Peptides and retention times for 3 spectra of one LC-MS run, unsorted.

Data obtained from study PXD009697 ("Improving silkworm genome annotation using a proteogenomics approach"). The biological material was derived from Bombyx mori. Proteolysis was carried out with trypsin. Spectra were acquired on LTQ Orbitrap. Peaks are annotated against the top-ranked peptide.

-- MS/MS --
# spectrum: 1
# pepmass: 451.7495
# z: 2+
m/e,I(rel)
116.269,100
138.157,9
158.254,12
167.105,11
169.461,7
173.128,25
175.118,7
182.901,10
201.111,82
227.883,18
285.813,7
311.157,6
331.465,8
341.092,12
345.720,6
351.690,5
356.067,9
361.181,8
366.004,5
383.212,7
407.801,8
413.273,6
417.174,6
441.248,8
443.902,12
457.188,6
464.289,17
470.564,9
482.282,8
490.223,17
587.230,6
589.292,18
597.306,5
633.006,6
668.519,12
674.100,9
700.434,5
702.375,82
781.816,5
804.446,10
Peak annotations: {"175.118": "y1 +R", "361.181": "y3 +GQ(deam)", "490.223": "y4 +Q(deam)", "589.292": "y5 +V", "702.375": "y6 +L", "351.690": "y6++", "413.273": "b4", "173.128": "a2"}
Putative peptide: TVLVQ(deam)GQ(deam)R (99%)
Recorded at 29.1 min

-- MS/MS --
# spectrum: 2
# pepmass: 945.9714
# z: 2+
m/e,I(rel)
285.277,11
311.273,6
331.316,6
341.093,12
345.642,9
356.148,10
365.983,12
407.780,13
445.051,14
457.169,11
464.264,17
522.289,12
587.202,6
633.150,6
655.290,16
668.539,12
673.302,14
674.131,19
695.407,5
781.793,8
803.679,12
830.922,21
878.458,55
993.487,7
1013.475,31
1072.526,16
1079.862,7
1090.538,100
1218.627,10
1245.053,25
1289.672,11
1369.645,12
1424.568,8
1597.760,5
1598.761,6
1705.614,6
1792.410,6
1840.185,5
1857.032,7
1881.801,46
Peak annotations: {"522.289": "y4", "878.458": "y8", "993.487": "y9 +N(deam)", "1090.538": "y10 +P", "1218.627": "y11 +K", "1289.672": "y12 +A", "830.922": "y15++ +IEE", "673.302": "b6", "1013.475": "b9 +KPN(deam)", "1369.645": "b13", "1597.760": "b15 +EV", "1072.526": "y10-H2O", "655.290": "b6-H2O", "1598.761": "b15 isotope"}
Putative peptide: TEIEEAKPN(deam)GALDEVFK (99%)
Recorded at 37.4 min

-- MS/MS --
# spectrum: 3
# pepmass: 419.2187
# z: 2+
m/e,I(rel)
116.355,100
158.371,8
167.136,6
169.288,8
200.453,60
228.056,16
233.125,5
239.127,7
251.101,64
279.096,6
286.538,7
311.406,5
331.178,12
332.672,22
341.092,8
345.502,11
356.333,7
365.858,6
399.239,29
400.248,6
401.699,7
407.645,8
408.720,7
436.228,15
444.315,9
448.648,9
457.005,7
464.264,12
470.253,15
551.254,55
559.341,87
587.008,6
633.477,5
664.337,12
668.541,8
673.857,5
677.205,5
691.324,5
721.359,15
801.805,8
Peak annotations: {"444.315": "y4", "559.341": "y5 +N(deam)", "279.096": "b2 +N(deam)Y", "691.324": "b6", "251.101": "a2"}
Putative peptide: N(deam)YN(deam)LALK (85%)
Recorded at 38.5 min